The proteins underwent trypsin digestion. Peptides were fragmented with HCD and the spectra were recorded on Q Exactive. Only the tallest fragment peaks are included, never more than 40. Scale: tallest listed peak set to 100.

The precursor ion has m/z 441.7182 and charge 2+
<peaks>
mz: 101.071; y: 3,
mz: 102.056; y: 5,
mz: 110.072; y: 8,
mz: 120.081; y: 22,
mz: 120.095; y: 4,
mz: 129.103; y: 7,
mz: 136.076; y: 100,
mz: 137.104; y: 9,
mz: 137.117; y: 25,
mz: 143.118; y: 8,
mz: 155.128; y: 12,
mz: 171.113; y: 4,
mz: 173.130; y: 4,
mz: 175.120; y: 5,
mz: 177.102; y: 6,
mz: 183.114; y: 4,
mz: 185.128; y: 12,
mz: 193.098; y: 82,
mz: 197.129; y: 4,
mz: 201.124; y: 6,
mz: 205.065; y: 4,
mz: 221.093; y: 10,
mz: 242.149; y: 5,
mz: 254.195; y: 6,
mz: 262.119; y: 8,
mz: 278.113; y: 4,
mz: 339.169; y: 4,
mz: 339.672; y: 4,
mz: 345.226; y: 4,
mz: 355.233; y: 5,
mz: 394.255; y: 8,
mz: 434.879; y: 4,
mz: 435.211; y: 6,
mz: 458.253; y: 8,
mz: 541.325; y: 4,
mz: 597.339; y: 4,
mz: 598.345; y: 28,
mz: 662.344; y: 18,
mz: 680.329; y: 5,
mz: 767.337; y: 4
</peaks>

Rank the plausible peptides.
1. GYGFGM[Oxidation]VK[Label:13C(6)15N(2)] (99%)

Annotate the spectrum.
y1 155.13 | y2 254.20 | y4 458.25 | y6 662.34 | b2 221.09 | b3 278.11 | y1-H2O 137.12 | y4-CH4SO 394.26 | y5-CH4SO 541.33 | y6-CH4SO 598.35 | a2 193.10 | int GM[Oxidation] 205.07 | int GFG 262.12 | F immonium 120.08 | Y immonium 136.08

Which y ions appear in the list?
y1, y2, y4 and y6.